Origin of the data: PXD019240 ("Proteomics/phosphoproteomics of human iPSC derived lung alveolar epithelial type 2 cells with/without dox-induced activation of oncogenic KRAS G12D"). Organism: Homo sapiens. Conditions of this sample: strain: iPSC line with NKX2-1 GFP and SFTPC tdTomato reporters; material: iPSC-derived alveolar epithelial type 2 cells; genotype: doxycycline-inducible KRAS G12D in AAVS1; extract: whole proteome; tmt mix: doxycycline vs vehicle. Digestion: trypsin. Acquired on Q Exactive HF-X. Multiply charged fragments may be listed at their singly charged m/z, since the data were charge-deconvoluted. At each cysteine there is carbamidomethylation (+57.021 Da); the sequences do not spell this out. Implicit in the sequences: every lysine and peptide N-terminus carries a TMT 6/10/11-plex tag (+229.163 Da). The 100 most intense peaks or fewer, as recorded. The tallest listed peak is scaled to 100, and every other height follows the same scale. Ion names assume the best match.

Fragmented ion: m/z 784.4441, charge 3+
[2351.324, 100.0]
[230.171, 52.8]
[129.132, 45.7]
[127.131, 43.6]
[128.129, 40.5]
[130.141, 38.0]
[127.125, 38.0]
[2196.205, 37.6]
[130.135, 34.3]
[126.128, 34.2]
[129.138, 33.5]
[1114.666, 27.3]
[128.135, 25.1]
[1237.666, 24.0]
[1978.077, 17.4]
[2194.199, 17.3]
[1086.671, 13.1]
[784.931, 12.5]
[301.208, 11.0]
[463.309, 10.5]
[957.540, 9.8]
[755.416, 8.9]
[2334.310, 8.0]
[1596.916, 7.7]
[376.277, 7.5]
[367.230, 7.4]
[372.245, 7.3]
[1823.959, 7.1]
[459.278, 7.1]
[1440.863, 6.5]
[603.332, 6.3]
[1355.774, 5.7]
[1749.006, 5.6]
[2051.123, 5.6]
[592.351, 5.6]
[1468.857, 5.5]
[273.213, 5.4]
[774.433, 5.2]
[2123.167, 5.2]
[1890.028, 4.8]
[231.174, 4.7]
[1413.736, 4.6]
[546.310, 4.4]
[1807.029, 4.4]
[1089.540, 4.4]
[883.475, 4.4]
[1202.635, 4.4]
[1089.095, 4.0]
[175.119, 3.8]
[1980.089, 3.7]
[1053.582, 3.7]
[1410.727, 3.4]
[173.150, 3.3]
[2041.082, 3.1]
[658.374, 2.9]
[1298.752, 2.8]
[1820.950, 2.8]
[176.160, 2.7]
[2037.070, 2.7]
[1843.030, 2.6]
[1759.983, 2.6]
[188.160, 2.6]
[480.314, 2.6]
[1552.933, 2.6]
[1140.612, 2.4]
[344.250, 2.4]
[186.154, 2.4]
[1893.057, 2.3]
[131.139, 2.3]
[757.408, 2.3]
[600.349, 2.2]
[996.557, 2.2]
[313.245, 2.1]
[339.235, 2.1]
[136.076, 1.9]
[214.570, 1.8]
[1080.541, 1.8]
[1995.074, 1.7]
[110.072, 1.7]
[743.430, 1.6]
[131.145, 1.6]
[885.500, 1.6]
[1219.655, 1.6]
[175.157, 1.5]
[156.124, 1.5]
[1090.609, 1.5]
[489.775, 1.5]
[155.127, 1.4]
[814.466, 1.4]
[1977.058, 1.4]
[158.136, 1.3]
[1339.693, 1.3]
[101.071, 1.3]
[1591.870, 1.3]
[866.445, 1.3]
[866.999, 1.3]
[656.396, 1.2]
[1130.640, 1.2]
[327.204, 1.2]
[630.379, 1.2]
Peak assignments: 101.07 imm Q; 126.13 reporter ion; 127.13 reporter ion; 127.13 reporter ion; 128.13 reporter ion; 128.14 reporter ion; 129.13 reporter ion; 129.14 reporter ion; 130.14 reporter ion; 130.14 reporter ion; 131.14 reporter ion; 131.15 reporter ion; 136.08 imm Y; 230.17 tag ion; 231.17 tag ion isotope; 273.21 a1; 301.21 b1; 344.25 a2; 372.25 b2; 376.28 y1; 459.28 b3; 463.31 y2; 489.78 y6-H2O²⁺; 546.31 b4; 592.35 y3; 603.33 b5; 755.42 y4; 757.41 b7; 866.45 y5-NH3; 883.48 y5; 996.56 y6; 1053.58 y7; 1086.67 a8; 1114.67 b8; 1140.61 y8; 1219.66 y9-H2O; 1237.67 y9; 1298.75 b10; 1355.77 b11; 1440.86 a12; 1468.86 b12; 1596.92 b13; 1749.01 y12; 1759.98 b14; 1893.06 y14; 1980.09 y15; 2051.12 y16; 2351.32 precursor
Best hit: AASSGPGKPSGLQYESK
Estimated probability: 0.99
PTMs: only the fixed ones
Molecular formula: C95[13C]12H174N23[15N]3O32
Theoretical neutral mass: 2350.3101 Da
Mass error: +0.2 ppm
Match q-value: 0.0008
Source protein: BRD4-interacting chromatin-remodeling complex-associated protein (BICRA, Q9NZM4)
Protein's organism: Homo sapiens